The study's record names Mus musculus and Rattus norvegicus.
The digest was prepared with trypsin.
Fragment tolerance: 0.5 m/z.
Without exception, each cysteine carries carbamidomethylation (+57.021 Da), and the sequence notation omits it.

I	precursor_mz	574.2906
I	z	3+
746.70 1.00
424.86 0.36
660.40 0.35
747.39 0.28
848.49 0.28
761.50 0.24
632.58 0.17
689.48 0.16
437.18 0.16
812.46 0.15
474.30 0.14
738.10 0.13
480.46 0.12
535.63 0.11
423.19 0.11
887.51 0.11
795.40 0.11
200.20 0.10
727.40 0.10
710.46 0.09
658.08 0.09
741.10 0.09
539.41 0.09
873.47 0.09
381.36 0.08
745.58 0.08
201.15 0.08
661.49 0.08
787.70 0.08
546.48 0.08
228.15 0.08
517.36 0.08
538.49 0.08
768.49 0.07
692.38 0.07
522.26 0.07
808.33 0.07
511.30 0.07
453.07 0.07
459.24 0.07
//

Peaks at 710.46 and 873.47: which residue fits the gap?
The spacing of 163.01 matches tyrosine (Y), whose residue mass is 163.06.

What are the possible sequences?
KTHIDDYSTWDIVK
Match confidence: confident, 99%

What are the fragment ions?
228.15 is y2-H2O; 381.36 is y6²⁺; 424.86 is y7²⁺; 437.18 is b7²⁺; 474.30 is y4; 522.26 is b9-H2O²⁺; 660.40 is y5; 661.49 is y5+i; 692.38 is b6-H2O; 710.46 is b6; 746.70 is y12²⁺; 761.50 is y6; 848.49 is y7; 873.47 is b7

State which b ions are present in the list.
b6 and b7.

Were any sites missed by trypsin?
The missed-cleavage count is 1, with no cut after K1.